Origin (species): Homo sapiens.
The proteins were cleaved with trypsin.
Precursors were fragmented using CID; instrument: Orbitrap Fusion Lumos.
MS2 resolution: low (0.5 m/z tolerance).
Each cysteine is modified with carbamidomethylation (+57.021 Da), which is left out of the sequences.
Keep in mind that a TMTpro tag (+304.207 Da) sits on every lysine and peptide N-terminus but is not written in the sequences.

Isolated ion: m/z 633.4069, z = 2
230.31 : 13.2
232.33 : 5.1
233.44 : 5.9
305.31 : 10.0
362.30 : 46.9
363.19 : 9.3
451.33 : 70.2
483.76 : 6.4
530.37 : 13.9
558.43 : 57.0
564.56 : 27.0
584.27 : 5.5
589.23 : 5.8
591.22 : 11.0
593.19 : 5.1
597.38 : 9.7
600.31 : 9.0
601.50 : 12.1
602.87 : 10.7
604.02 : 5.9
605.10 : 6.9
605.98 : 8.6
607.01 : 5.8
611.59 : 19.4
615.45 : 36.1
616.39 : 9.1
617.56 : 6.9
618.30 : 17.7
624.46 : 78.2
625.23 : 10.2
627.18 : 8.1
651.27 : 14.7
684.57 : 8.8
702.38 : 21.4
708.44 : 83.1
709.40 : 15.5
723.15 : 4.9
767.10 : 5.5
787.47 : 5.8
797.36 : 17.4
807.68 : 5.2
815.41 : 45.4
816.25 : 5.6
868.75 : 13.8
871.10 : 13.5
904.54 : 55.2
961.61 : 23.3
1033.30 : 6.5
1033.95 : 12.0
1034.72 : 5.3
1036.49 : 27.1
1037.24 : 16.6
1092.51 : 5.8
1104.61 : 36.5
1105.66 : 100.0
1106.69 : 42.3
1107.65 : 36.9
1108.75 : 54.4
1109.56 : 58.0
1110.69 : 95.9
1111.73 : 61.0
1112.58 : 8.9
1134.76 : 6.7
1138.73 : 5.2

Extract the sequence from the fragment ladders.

A neutral mass of 1264.799 Da follows from the precursor at m/z 633.4069 with charge 2+.

y series (read from the C-terminus; start 19.018, water plus a proton):
y1 451.33: +432.31 = K(+304.21)
y2 564.56: +113.23 = L/I
y3 651.27: +86.71 = S
y4 708.44: +57.17 = G
y5 807.68: +99.24 = V
y6 904.54: +96.86 = P
Going from the last y ion to the whole peptide (MH+): 361.27 = G with the terminal +304.21

b series, N-terminal end first, starting from the mass of a proton (1.007):
b1 362.30: +361.29 = G with the terminal +304.21
b3 558.43: +196.13 = possibly P + V
b4 615.45: +57.02 = G
b5 702.38: +86.93 = S
b6 815.41: +113.03 = L/I
Step from the last b ion to MH+ less water: 432.39 = K(+304.21)

GPVGSLK is the matched peptide, and its calculated mass is 1264.800 Da. Note that the steps do not separate L from I.

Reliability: 0.99
Ion assignments:
- b1, 362.30
- b1 iso1, 363.19
- y1, 451.33
- a3, 530.37
- b3, 558.43
- y2, 564.56
- b4-H2O, 597.38
- b4, 615.45
- b4 iso1, 616.39
- parent-H2O++, 624.46
- y3, 651.27
- b5, 702.38
- y4, 708.44
- y4 iso1, 709.40
- a6, 787.47
- b6-H2O, 797.36
- y5, 807.68
- b6, 815.41
- b6 iso1, 816.25
- y6, 904.54